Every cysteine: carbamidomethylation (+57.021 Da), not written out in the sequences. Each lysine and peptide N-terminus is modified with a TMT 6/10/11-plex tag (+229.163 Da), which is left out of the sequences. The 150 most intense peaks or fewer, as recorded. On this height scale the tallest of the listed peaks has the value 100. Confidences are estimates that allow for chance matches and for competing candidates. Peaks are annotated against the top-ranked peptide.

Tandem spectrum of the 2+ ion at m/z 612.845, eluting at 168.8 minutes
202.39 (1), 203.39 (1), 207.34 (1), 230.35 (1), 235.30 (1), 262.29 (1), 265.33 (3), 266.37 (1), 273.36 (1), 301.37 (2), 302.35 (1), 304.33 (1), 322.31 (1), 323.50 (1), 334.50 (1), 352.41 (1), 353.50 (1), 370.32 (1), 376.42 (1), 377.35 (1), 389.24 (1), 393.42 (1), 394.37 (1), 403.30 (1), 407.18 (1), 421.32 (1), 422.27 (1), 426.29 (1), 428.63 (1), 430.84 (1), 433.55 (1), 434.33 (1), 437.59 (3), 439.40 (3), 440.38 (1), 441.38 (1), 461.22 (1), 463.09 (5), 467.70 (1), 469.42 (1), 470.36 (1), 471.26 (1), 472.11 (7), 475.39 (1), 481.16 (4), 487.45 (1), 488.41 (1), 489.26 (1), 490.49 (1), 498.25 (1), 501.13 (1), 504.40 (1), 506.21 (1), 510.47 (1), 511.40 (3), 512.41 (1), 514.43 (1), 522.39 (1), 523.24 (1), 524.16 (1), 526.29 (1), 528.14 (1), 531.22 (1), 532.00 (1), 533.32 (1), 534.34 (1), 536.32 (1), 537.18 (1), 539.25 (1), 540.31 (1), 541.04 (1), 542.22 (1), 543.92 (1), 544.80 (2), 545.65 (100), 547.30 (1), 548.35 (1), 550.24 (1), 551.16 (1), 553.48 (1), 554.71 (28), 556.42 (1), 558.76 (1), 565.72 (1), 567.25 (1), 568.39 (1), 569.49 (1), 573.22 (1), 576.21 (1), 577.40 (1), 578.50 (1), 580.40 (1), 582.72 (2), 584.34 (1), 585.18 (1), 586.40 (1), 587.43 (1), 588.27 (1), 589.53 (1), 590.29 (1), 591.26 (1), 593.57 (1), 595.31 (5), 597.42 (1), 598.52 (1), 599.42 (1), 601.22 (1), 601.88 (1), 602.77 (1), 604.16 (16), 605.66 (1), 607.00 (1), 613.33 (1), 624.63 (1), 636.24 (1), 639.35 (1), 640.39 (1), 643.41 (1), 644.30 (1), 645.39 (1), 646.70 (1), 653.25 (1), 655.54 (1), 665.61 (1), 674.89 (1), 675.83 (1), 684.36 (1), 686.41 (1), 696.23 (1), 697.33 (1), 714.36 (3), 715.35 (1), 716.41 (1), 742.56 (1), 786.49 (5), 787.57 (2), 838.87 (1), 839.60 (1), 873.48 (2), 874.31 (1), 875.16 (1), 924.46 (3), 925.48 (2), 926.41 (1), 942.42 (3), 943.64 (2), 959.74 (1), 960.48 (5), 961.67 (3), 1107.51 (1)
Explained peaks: 265.33 = y_2, 439.40 = y_4, 714.36 = y_7, 924.46 = y_9, 301.37 = b_1, 511.40 = b_3, 786.49 = b_6, 960.48 = b_8, 942.42 = b_8-H2O, 604.16 = prec-H2O^2+, 440.38 = y_4 isotope, 512.41 = b_3 isotope, 715.35 = y_7 isotope, 787.57 = b_6 isotope, 925.48 = y_9 isotope, 961.67 = b_8 isotope
Best match: APIAGFSSFV
Confidence: almost certain, 99%
Runners-up: none close
Modifications: only the fixed ones | Formula: C56[13C]4H90N11[15N]O15 | Share of listed intensity explained: 23% | Cleavages seen: 4 of 9 | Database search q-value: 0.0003 | Protein: Protein sidekick-2 (SDK2, Q58EX2) | Taxon: Homo sapiens | Neutral mass: 1223.675 Da | Order not shown by the fragments: P2-I3, A4-F6, F9-V10

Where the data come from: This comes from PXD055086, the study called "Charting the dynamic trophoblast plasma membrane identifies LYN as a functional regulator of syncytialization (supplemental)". Species: Homo sapiens. Sample conditions: extract: streptavidin enrichment of proximity-biotinylated plasma membrane proteins. Digestion was done with trypsin. Spectra were recorded on Orbitrap Fusion Lumos using CID fragmentation. Expect fragment mass errors of up to 0.5 m/z.